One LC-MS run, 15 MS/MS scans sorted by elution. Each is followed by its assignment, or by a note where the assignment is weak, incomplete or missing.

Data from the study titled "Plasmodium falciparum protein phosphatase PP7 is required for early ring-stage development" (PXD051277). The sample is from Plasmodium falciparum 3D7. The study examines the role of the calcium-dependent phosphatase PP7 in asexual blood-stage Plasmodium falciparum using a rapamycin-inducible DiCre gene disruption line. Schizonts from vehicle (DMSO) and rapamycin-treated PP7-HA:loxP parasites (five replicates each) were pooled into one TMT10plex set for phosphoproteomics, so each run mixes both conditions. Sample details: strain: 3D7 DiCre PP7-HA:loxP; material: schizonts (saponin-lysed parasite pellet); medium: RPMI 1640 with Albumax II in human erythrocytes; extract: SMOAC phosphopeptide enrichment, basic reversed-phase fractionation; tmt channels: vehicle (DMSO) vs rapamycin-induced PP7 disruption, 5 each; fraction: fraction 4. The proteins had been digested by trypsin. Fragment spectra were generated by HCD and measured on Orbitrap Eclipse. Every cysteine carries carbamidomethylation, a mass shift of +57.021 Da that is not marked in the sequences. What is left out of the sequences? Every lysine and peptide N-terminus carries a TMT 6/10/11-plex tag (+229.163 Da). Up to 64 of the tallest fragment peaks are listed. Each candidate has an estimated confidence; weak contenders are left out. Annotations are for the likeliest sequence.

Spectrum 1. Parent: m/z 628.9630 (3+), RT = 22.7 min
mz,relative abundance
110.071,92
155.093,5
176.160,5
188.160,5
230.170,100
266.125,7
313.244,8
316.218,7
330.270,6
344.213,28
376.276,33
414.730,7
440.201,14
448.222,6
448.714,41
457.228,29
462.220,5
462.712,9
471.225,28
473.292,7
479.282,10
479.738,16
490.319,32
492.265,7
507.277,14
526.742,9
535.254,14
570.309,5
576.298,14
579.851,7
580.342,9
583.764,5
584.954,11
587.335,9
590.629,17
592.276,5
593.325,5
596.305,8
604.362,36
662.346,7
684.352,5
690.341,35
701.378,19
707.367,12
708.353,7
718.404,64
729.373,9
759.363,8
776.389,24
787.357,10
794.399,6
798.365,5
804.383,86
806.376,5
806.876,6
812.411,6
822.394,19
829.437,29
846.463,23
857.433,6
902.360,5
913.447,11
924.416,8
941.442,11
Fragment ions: imm H = 110.071 | intact tag = 230.170 | internal HQ = 266.125 | a(1) = 316.218 | b(1) = 344.213 | y(1) = 376.276 | b(6)-H3PO4++ = 471.225 | y(2)-NH3 = 473.292 | a(2) = 479.282 | y(2) = 490.319 | y(6)++ = 492.265 | b(2) = 507.277 | b(7)-H3PO4++ = 535.254 | b(3)-H3PO4 = 576.298 | y(3)-NH3 = 587.335 | b(8)-H3PO4++ = 592.276 | precursor-H3PO4+++ = 596.305 | y(3) = 604.362 | b(4)-H3PO4 = 690.341 | y(4)-NH3 = 701.378 | y(4) = 718.404 | b(5)-H3PO4 = 804.383 | y(5)-NH3 = 829.437 | y(5) = 846.463 | b(5) = 902.360 | b(6)-H3PO4 = 941.442
Shortlist:
#1 NYS[+79.9663]NNHQNNNK - 99%
Precursor mass error: -0.5 ppm
Cleavages seen: 8 of 10
Protein's organism: Plasmodium falciparum

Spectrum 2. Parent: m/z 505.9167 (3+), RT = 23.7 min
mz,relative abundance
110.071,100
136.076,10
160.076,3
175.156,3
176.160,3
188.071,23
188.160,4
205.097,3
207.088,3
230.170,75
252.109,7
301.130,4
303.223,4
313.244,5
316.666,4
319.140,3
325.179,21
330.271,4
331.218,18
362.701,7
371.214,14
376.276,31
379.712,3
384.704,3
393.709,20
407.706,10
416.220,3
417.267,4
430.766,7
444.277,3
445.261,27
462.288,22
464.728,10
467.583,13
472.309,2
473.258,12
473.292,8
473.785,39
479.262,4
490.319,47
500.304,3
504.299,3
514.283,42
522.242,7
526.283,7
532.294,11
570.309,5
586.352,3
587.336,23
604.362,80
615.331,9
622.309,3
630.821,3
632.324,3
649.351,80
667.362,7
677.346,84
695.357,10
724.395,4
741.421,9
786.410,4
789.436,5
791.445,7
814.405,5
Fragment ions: imm H = 110.071 | imm Y = 136.076 | intact tag = 230.170 | internal HN = 252.109 | internal YH = 301.130 | a(1) = 303.223 | b(1) = 331.218 | y(4)-NH3++ = 362.701 | y(4)++ = 371.214 | y(1) = 376.276 | b(5)-H3PO4++ = 407.706 | a(2) = 417.267 | b(2) = 445.261 | b(6)-H3PO4++ = 464.728 | y(2)-H2O = 472.309 | precursor-H3PO4+++ = 473.258 | y(2)-NH3 = 473.292 | y(2) = 490.319 | b(3)-H3PO4 = 514.283 | y(3)-H2O = 586.352 | y(3)-NH3 = 587.336 | y(3) = 604.362 | b(4)-H3PO4 = 677.346 | y(4)-NH3 = 724.395 | y(4) = 741.421 | b(5)-H3PO4 = 814.405
Shortlist:
#1 TNS[+79.9663]YHNNK - 99%
Precursor mass error: -0.1 ppm
Cleavages seen: 6 of 7
Protein's organism: Plasmodium falciparum

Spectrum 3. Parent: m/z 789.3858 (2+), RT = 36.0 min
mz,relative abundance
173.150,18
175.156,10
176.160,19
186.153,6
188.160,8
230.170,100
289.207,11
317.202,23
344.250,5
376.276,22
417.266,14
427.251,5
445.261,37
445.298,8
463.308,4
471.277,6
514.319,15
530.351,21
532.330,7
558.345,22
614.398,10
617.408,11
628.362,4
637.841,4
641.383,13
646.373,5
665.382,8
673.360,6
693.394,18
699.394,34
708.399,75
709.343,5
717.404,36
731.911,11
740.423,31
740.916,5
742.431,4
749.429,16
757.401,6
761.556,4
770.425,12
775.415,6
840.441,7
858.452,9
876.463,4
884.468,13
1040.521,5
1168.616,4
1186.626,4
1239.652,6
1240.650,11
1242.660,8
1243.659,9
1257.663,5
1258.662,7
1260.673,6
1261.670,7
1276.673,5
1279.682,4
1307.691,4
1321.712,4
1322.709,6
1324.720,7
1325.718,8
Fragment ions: intact tag = 230.170 | a(1) = 289.207 | b(1) = 317.202 | y(1) = 376.276 | a(2) = 417.266 | b(2)-H2O = 427.251 | b(2) = 445.261 | y(2)-H2O = 445.298 | y(2) = 463.308 | a(3) = 530.351 | y(3)-H3PO4 = 532.330 | b(3) = 558.345 | b(4)-CH4SO = 641.383 | y(4)-H3PO4 = 646.373 | b(5)-CH4SO = 770.425 | y(5)-H3PO4 = 775.415 | b(6)-CH4SO = 884.468
Shortlist:
#1 SQLM[+15.9949]ENS[+79.9663]SK - 70%
#2 SQLM[+15.9949]ENSS[+79.9663]K - 25%
Same sequence; the site is what is uncertain.
Protein's organism: Plasmodium falciparum

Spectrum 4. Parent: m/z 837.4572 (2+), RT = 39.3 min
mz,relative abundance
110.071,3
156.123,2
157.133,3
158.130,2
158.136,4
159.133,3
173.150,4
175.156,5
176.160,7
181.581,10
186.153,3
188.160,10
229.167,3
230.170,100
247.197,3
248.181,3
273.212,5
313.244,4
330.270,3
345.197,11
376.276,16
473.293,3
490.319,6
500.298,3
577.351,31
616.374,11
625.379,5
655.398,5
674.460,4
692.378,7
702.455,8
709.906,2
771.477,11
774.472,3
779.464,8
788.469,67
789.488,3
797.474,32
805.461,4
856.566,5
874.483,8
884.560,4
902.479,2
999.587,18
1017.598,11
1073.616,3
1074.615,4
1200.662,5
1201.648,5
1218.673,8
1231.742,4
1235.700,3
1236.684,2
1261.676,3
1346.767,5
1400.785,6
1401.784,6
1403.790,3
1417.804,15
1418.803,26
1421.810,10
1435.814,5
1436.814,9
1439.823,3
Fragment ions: intact tag = 230.170 | b(1) = 345.197 | y(1) = 376.276 | y(2)-NH3 = 473.293 | y(2) = 490.319 | b(5)-H3PO4++ = 500.298 | y(3) = 577.351 | y(7)-H3PO4++ = 616.374 | a(2) = 674.460 | y(4) = 692.378 | b(2) = 702.455 | b(3)-H3PO4 = 771.477 | precursor-H3PO4++ = 788.469 | y(5) = 805.461 | y(6)-H3PO4 = 874.483 | b(4)-H3PO4 = 884.560 | b(5)-H3PO4 = 999.587 | b(7)-H3PO4 = 1200.662 | y(7)-H3PO4 = 1231.742
Shortlist:
#1 DKS[+79.9663]IDSNK - 99%
Precursor mass error: -0.4 ppm
Cleavages seen: 7 of 7
Protein's organism: Plasmodium falciparum

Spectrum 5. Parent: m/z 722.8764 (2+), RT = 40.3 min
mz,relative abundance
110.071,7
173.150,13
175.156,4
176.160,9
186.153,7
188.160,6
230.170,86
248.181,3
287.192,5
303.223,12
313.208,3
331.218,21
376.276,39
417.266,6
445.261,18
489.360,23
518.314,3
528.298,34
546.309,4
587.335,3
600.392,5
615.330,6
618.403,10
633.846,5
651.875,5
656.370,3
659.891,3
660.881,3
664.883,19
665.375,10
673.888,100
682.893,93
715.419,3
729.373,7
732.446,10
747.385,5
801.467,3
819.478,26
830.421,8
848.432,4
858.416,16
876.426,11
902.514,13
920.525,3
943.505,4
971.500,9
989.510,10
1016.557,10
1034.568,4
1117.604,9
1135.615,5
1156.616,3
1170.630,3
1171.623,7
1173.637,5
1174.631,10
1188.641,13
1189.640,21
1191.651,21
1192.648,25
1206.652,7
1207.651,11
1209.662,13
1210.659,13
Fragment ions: intact tag = 230.170 | a(1) = 303.223 | b(1) = 331.218 | y(1) = 376.276 | a(2) = 417.266 | b(2) = 445.261 | y(2) = 489.360 | a(3) = 518.314 | b(3)-H2O = 528.298 | b(3) = 546.309 | y(3)-H2O = 600.392 | b(4)-H3PO4 = 615.330 | y(3) = 618.403 | precursor-H3PO4++ = 673.888 | y(4)-NH3 = 715.419 | b(5)-H3PO4 = 729.373 | y(4) = 732.446 | y(5)-H3PO4 = 801.467 | b(6)-H3PO4 = 858.416 | y(6)-H3PO4 = 902.514 | b(7)-H3PO4 = 971.500 | y(7)-H3PO4 = 1016.557
Shortlist:
#1 TNTS[+79.9663]NELK - 60%
#2 TNT[+79.9663]SNELK - 40%
Same sequence; the site is what is uncertain.
Protein's organism: Plasmodium falciparum

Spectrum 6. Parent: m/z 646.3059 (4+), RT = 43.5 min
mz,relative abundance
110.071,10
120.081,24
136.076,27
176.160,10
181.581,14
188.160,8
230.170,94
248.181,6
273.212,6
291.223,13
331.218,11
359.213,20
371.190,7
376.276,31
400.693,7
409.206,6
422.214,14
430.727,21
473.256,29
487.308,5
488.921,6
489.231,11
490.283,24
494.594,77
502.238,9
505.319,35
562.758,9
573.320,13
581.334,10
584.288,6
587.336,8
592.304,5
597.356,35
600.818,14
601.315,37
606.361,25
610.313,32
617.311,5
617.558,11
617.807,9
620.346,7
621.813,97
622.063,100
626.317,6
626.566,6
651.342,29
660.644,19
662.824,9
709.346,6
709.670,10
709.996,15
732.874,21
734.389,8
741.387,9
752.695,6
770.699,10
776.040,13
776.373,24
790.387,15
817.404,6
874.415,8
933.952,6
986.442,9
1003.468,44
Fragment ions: imm F = 120.081 | imm Y = 136.076 | intact tag = 230.170 | a(1) = 331.218 | b(1) = 359.213 | y(1) = 376.276 | b(2) = 473.256 | y(2)-H2O = 487.308 | y(10)+++ = 494.594 | y(2) = 505.319 | a(3) = 573.320 | b(3)-NH3 = 584.288 | y(8)-NH3++ = 600.818 | b(3) = 601.315 | y(3) = 620.346 | precursor-H3PO4++++ = 621.813 | precursor-H3PO4++++ 13C = 622.063 | y(9)-NH3++ = 651.342 | y(10)-NH3++ = 732.874 | y(4) = 734.389 | y(10)++ = 741.387 | y(11)-NH3++ = 790.387 | b(5)-H3PO4 = 817.404 | b(7)-H3PO4 = 1003.468
Shortlist:
#1 ENQFS[+79.9663]ADYTNRGRNDEK - 99%
Precursor mass error: -0.7 ppm
Cleavages seen: 8 of 16
Protein's organism: Plasmodium falciparum

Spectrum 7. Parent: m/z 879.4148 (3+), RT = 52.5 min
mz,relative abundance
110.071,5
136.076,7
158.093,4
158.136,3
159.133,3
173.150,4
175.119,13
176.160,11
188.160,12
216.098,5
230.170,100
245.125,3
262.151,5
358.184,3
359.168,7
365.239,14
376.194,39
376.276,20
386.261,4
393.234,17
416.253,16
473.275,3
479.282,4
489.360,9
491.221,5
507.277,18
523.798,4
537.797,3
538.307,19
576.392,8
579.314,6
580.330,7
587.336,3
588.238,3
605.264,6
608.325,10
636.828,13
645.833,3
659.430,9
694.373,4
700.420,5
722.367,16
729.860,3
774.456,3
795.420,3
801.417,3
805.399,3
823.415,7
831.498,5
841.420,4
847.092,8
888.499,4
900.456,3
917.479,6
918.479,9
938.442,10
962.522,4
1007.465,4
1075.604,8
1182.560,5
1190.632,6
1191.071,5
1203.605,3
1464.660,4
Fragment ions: imm Y = 136.076 | y(1)-NH3 = 158.093 | y(1) = 175.119 | internal NT = 216.098 | intact tag = 230.170 | y(2)-NH3 = 245.125 | y(2) = 262.151 | y(3)-H2O = 358.184 | y(3)-NH3 = 359.168 | a(1) = 365.239 | y(3) = 376.194 | b(1) = 393.234 | a(2) = 479.282 | y(4) = 491.221 | b(2) = 507.277 | y(7)++ = 538.307 | a(3) = 580.330 | internal KND = 587.336 | y(5)-NH3 = 588.238 | y(5) = 605.264 | b(3) = 608.325 | a(4) = 694.373 | internal DIKN = 700.420 | b(4) = 722.367 | a(5) = 795.420 | b(5)-H2O = 805.399 | b(5) = 823.415 | b(6) = 938.442 | y(6) = 962.522 | b(7)-H3PO4 = 1007.465 | y(7) = 1075.604 | y(8) = 1190.632
Shortlist:
#1 YNTNTDS[+79.9663]NNIDIKNDNSR - 99%
Precursor mass error: -2.1 ppm
Cleavages seen: 14 of 17
Protein's organism: Plasmodium falciparum

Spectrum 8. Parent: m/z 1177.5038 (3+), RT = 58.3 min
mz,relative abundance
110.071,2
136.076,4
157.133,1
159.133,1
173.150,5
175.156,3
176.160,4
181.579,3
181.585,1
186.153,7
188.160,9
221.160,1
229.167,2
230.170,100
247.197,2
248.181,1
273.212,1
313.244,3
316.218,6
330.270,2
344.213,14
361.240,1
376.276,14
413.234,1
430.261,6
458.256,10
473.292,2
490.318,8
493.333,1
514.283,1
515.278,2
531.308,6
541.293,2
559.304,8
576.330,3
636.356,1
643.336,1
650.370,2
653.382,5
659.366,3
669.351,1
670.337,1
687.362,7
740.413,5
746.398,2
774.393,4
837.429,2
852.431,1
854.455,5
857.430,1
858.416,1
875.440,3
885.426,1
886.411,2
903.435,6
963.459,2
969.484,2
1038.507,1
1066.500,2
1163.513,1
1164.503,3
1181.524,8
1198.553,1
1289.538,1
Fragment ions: imm Y = 136.076 | intact tag = 230.170 | a(1) = 316.218 | b(1) = 344.213 | y(1) = 376.276 | a(2) = 430.261 | b(2) = 458.256 | y(2)-NH3 = 473.292 | y(2) = 490.318 | a(3) = 531.308 | b(3)-H2O = 541.293 | b(3) = 559.304 | y(3)-NH3 = 636.356 | y(3) = 653.382 | a(4) = 659.366 | b(4)-H2O = 669.351 | b(4)-NH3 = 670.337 | b(4) = 687.362 | y(4) = 740.413 | a(5) = 746.398 | b(5) = 774.393 | y(5)-NH3 = 837.429 | y(5) = 854.455 | a(6) = 875.440 | b(6)-H2O = 885.426 | b(6)-NH3 = 886.411 | b(6) = 903.435 | y(6) = 969.484 | a(7) = 1038.507 | b(7) = 1066.500 | b(8)-H2O = 1163.513 | b(8)-NH3 = 1164.503 | b(8) = 1181.524 | y(8) = 1289.538
Shortlist:
#1 NNTQSEYDKY[+79.9663]EESDCCDNSYNK - 60%
#2 NNTQSEYDKYEES[+79.9663]DCCDNSYNK - 35%
Same sequence; the site is what is uncertain.
Protein's organism: Plasmodium falciparum

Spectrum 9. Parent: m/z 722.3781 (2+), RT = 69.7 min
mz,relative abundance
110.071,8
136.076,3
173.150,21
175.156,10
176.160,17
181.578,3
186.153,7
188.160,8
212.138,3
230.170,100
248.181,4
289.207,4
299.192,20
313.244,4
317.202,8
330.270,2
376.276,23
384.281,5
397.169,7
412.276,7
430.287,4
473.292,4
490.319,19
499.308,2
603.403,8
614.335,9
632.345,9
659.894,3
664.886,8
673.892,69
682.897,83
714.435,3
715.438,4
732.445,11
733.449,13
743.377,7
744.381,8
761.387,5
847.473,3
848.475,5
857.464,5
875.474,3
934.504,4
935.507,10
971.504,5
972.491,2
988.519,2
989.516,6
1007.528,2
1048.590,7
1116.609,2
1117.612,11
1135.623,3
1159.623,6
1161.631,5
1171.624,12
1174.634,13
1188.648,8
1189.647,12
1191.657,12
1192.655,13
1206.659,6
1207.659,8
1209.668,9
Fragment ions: intact tag = 230.170 | y(1) = 376.276 | b(1) = 397.169 | b(2)-H3PO4 = 412.276 | y(2)-NH3 = 473.292 | y(2) = 490.319 | b(3)-H3PO4 = 499.308 | y(3) = 603.403 | b(4)-H3PO4 = 614.335 | y(4)-H2O = 714.435 | y(4) = 732.445 | b(5)-H3PO4 = 743.377 | y(5) = 847.473 | y(6) = 934.504
Shortlist:
#1 S[+79.9663]LSDEINK - 95%
Precursor mass error: -0.5 ppm
Cleavages seen: 7 of 7
Protein's organism: Plasmodium falciparum

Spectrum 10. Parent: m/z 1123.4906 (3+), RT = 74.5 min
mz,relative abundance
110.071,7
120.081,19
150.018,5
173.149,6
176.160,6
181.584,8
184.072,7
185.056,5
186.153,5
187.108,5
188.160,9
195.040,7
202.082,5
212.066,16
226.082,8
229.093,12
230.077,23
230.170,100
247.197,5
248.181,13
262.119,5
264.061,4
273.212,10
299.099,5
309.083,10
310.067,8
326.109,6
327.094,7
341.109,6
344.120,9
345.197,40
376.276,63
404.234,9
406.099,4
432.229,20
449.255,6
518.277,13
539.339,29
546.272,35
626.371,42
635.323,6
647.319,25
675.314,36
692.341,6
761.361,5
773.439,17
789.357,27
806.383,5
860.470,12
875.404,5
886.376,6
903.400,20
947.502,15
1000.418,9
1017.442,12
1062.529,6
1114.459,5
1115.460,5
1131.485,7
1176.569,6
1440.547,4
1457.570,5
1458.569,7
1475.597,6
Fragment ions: imm F = 120.081 | internal SN-H2O = 184.072 | internal SN = 202.082 | internal NN = 229.093 | internal ND = 230.077 | intact tag = 230.170 | internal NF = 262.119 | internal NND = 344.120 | b(1) = 345.197 | y(1) = 376.276 | a(2) = 404.234 | b(2) = 432.229 | a(3) = 518.277 | y(2) = 539.339 | b(3) = 546.272 | y(3) = 626.371 | a(4) = 647.319 | b(4) = 675.314 | a(5) = 761.361 | y(4) = 773.439 | b(5) = 789.357 | y(5) = 860.470 | a(6) = 875.404 | b(6)-NH3 = 886.376 | b(6) = 903.400 | y(6) = 947.502 | b(7)-NH3 = 1000.418 | b(7) = 1017.442 | y(7) = 1062.529 | b(8)-NH3 = 1114.459 | b(8)-NH3 13C = 1115.460 | b(8) = 1131.485 | y(8) = 1176.569 | b(11)-NH3 = 1457.570 | b(11)-NH3 13C = 1458.569
Shortlist:
#1 DSNENNNNNNDVENDNFNDSSFSYK - 99%
Precursor mass error: -0.1 ppm
Cleavages seen: 16 of 24
Protein's organism: Plasmodium falciparum

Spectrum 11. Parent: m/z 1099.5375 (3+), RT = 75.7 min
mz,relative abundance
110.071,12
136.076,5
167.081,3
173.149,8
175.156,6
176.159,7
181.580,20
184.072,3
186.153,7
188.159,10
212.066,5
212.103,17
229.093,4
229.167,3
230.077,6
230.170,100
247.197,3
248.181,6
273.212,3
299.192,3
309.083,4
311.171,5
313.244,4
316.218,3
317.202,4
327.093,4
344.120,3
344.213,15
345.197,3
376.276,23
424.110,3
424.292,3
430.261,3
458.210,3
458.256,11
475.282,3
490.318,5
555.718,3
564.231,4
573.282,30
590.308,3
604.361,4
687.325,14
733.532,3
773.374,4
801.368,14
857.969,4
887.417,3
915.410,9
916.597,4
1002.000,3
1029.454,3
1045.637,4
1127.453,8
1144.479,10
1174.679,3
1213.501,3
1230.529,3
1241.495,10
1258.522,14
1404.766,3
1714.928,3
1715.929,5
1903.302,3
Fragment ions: intact tag = 230.170 | internal PNV = 311.171 | a(1) = 316.218 | internal NDN = 344.120 | b(1) = 344.213 | y(1) = 376.276 | y(3)++ = 424.292 | a(2) = 430.261 | b(2) = 458.256 | b(3) = 573.282 | b(4) = 687.325 | y(2) = 733.532 | a(5) = 773.374 | b(5) = 801.368 | y(11)-H3PO4++ = 857.969 | a(6) = 887.417 | b(6) = 915.410 | y(4)-H3PO4 = 916.597 | b(7) = 1029.454 | y(5)-H3PO4 = 1045.637 | b(8)-NH3 = 1127.453 | b(8) = 1144.479 | y(6)-H3PO4 = 1174.679 | a(9) = 1230.529 | b(9)-NH3 = 1241.495 | b(9) = 1258.522 | y(8)-H3PO4 = 1404.766 | y(11)-H3PO4 = 1714.928 | y(11)-H3PO4 13C = 1715.929
Shortlist:
#1 NNDNNNNDNILPNVTEEES[+79.9663]NKK - 98%
Precursor mass error: -0.6 ppm
Cleavages seen: 12 of 21
Protein's organism: Plasmodium falciparum

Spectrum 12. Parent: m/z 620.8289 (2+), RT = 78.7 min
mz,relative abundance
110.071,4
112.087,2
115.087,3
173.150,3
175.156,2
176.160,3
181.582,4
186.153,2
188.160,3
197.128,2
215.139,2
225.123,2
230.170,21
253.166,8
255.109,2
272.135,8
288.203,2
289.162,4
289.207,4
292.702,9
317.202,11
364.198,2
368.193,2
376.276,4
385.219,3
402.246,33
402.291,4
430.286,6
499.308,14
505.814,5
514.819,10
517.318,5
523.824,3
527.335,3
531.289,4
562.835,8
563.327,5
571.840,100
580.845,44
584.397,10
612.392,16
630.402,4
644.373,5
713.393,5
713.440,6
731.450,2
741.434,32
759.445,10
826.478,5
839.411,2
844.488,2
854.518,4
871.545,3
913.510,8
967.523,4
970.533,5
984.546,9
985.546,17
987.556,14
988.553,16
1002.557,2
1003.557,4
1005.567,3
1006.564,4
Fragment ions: imm R-NH3 = 112.087 | intact tag = 230.170 | y(2)-NH3 = 272.135 | y(2) = 289.162 | a(1) = 289.207 | b(1) = 317.202 | y(3)-NH3 = 385.219 | y(3) = 402.246 | a(2) = 402.291 | b(2) = 430.286 | b(3)-H3PO4 = 499.308 | b(7)-H3PO4++ = 505.814 | y(4) = 531.289 | precursor-H3PO4++ = 571.840 | b(4)-H3PO4 = 612.392 | y(5) = 644.373 | y(6)-H3PO4 = 713.393 | b(5)-H3PO4 = 741.434 | y(7)-H3PO4 = 826.478 | b(5) = 839.411 | b(6)-H3PO4 = 854.518
Shortlist:
#1 SLS[+79.9663]IELRN - 99%
Precursor mass error: +0.4 ppm
Cleavages seen: 6 of 7
Protein's organism: Plasmodium falciparum

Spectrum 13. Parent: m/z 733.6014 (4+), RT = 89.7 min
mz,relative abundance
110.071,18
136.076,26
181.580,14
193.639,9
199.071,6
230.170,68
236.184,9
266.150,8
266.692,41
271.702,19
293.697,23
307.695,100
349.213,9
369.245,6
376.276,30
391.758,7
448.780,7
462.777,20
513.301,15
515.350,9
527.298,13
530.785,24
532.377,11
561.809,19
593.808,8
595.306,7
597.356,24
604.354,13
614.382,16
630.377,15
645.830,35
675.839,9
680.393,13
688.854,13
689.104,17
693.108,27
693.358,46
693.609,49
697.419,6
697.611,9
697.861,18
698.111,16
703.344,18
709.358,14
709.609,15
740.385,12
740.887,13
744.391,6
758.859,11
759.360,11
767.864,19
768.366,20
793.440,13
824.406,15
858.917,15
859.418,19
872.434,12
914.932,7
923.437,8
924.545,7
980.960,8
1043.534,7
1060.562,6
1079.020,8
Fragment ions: imm Y = 136.076 | b(1)++ = 193.639 | intact tag = 230.170 | y(2)++ = 266.692 | b(3)++ = 307.695 | y(1) = 376.276 | y(2)-NH3 = 515.350 | y(6)++ = 530.785 | y(2) = 532.377 | b(8)-H3PO4++ = 593.808 | y(7)++ = 595.306 | b(3)-NH3 = 597.356 | b(3) = 614.382 | y(3)-NH3 = 630.377 | y(8)++ = 645.830 | b(4)-CH4SO = 697.419 | y(9)++ = 703.344 | b(4)-NH3 = 744.391 | y(10)-H2O++ = 758.859 | y(10)-H2O++ 13C = 759.360 | y(10)++ = 767.864 | y(10)++ 13C = 768.366 | y(4)-NH3 = 793.440 | y(11)++ = 824.406 | y(12)-H3PO4++ = 858.917 | y(12)-H3PO4++ 13C = 859.418 | y(13)-H3PO4++ = 923.437 | b(6)-CH4SO = 924.545 | y(6)-NH3 = 1043.534 | y(6) = 1060.562
Shortlist:
#1 RLDM[+15.9949]LNES[+79.9663]LEDTESYYDRK - 99%
Precursor mass error: -0.3 ppm
Cleavages seen: 10 of 18
Protein's organism: Plasmodium falciparum

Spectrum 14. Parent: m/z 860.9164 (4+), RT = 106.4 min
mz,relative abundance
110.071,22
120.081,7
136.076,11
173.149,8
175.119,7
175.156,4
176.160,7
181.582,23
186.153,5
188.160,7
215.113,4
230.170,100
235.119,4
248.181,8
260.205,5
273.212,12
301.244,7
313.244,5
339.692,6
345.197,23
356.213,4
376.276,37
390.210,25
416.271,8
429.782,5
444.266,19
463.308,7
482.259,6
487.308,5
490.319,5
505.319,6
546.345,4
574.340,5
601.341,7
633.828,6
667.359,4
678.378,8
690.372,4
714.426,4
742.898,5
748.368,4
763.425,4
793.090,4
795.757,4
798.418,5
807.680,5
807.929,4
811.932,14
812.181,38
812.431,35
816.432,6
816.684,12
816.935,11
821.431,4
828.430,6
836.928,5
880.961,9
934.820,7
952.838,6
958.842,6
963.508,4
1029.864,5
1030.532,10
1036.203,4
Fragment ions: imm H = 110.071 | y(1) = 175.119 | y(2)-NH3 = 215.113 | intact tag = 230.170 | b(4)++ = 339.692 | b(1) = 345.197 | y(4) = 390.210 | a(2) = 416.271 | b(2) = 444.266 | b(7)++ = 482.259 | b(10)++ = 667.359 | b(4) = 678.378 | b(14)++ = 880.961 | b(7) = 963.508
Shortlist:
#1 DVPHVADVDRVNVDEKES[+79.9663]IS[+79.9663]LDGTGR - 90%
Precursor mass error: -1.8 ppm
Cleavages seen: 8 of 25
Protein's organism: Plasmodium falciparum

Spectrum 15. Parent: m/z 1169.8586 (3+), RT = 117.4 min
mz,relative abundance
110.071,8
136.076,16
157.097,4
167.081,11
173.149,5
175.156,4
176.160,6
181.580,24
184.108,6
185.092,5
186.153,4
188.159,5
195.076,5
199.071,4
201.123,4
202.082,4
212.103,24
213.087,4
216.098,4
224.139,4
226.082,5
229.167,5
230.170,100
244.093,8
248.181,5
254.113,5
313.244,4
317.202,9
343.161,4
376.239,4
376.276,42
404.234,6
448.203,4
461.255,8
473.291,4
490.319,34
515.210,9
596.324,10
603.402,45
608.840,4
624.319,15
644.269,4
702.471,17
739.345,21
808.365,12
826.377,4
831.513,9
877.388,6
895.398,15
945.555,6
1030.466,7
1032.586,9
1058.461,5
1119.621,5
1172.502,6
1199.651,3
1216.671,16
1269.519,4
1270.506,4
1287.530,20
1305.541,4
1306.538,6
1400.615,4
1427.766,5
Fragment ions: imm Y = 136.076 | internal PS-CO = 157.097 | internal PS-H2O = 167.081 | internal PN-CO = 184.108 | internal PS = 185.092 | internal SL = 201.123 | internal SN = 202.082 | internal PN = 212.103 | internal NE-CO = 216.098 | internal NE-H2O = 226.082 | intact tag = 230.170 | internal NE = 244.093 | b(1) = 317.202 | internal NDL = 343.161 | a(2) = 376.239 | y(1) = 376.276 | b(2) = 404.234 | b(3) = 461.255 | y(2)-NH3 = 473.291 | y(2) = 490.319 | internal PSSNE = 515.210 | a(4) = 596.324 | y(3) = 603.402 | y(9)++ = 608.840 | b(4) = 624.319 | y(4) = 702.471 | b(5) = 739.345 | b(6)-H2O = 808.365 | b(6) = 826.377 | y(5) = 831.513 | b(7)-H3PO4 = 895.398 | y(6) = 945.555 | y(7) = 1032.586 | b(8)-H3PO4 = 1058.461 | y(8) = 1119.621 | b(9)-H3PO4 = 1172.502 | y(9)-NH3 = 1199.651 | y(9) = 1216.671 | b(10)-H3PO4 = 1287.530 | b(11)-H3PO4 = 1400.615 | y(11) = 1427.766
Shortlist:
#1 SSGYDSS[+79.9663]YNDLQS[+79.9663]SSLPNPSSNEVLNK - 65%
#2 SSGYDSS[+79.9663]YNDLQSSS[+79.9663]LPNPSSNEVLNK - 5%
#3 SSGYDS[+79.9663]SYNDLQS[+79.9663]SSLPNPSSNEVLNK - 5%
#4 SSGYDS[+79.9663]SYNDLQSSS[+79.9663]LPNPSSNEVLNK - 5%
#5 something else - 20%
Same sequence; the site is what is uncertain.
Protein's organism: Plasmodium falciparum